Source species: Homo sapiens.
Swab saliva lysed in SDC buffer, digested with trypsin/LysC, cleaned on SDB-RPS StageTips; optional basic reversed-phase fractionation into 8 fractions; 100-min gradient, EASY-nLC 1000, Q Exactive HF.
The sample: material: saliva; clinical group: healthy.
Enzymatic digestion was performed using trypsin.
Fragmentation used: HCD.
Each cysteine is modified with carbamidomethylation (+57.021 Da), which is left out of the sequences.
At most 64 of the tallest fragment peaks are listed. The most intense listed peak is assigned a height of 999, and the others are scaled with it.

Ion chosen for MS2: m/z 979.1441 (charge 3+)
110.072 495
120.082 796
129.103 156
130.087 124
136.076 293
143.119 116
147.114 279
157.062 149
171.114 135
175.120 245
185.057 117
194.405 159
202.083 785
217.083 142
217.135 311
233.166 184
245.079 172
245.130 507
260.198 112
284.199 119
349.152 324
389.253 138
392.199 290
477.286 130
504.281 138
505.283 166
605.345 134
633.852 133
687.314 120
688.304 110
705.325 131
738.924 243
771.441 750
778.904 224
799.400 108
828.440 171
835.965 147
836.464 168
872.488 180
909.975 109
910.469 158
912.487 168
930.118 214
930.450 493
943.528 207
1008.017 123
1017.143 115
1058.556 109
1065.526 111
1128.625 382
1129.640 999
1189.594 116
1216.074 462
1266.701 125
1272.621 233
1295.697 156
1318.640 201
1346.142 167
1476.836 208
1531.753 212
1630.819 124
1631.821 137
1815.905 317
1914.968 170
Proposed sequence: FPFIGEDDNDDGHPLHPSLNIPYGIR (prob. 0.90)
Modified residues: none
Formula: C133H191N35O41
Monoisotopic mass: 2934.3937 Da
Source protein: Proline-rich protein 27 (PRR27, Q6MZM9)
Location: 20-45
Observed mass: 2934.410 Da
Order not shown by the fragments: G5-D7, N9-D11, G12-H13, P14-L15, P17-I21, P22-I25
Matched peaks: {"110.072": "imm(H)", "120.082": "imm(F)", "136.076": "imm(Y)", "143.119": "int. IG-CO", "171.114": "int. IG", "175.120": "y1+", "217.083": "int. ED-CO", "217.135": "a2+", "245.079": "int. ED", "245.130": "b2+", "392.199": "b3+", "477.286": "a4+", "505.283": "b4+", "605.345": "y5+", "633.852": "y11++", "738.924": "y13++", "835.965": "y15++", "836.464": "y15++ isotope", "930.118": "y25+++", "930.450": "y25+++ isotope", "1008.017": "y18++", "1065.526": "y19++", "1129.640": "y10+", "1216.074": "y22++", "1266.701": "y11+", "1272.621": "y23++", "1346.142": "y24++", "1476.836": "y13+"}